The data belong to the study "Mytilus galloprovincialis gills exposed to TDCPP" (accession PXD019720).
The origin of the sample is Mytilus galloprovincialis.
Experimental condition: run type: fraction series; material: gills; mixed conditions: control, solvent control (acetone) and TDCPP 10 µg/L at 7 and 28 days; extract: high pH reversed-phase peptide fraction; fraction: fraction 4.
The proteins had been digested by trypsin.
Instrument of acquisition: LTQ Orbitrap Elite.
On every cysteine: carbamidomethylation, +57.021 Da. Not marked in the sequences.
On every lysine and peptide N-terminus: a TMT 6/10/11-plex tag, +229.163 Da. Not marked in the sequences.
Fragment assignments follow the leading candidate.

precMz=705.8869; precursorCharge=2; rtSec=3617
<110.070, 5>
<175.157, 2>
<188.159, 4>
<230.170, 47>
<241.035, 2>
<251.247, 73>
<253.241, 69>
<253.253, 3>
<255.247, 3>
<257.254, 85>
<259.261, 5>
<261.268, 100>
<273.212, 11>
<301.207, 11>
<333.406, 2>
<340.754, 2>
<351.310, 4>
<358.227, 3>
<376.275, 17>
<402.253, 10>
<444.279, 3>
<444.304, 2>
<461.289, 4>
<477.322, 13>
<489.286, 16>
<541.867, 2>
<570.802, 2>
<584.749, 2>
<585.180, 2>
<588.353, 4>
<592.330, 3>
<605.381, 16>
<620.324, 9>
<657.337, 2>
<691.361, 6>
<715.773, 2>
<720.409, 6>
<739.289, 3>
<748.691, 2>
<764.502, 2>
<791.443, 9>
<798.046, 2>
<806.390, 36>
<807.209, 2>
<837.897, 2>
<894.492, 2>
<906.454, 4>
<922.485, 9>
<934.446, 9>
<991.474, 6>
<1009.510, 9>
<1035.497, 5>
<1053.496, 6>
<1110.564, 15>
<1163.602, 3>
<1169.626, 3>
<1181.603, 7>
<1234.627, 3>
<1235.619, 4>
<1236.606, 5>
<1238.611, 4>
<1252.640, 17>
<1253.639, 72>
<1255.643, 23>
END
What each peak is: 376.275 = y1 +K, 477.322 = y2 +T, 605.381 = y3 +Q, 720.409 = y4 +D, 791.443 = y5 +A, 922.485 = y6 +M, 1009.510 = y7 +S, 1110.564 = y8 +T, 301.207 = b1 +A, 402.253 = b2 +T, 489.286 = b3 +S, 620.324 = b4 +M, 691.361 = b5 +A, 806.390 = b6 +D, 934.446 = b7 +Q, 1035.497 = b8 +T, 588.353 = y3-NH3, 273.212 = a1, 461.289 = a3, 592.330 = a4, 906.454 = a7, 230.170 = whole tag
Peptide: ATSMADQTK, 99%
Monoisotopic mass: 1409.7590 Da | Share of listed intensity explained: 33% | Bonds covered: 8 of 8 | Source protein: PID domain-containing protein (MGAL_10B082430, A0A8B6CF89) | Order taken from the database: none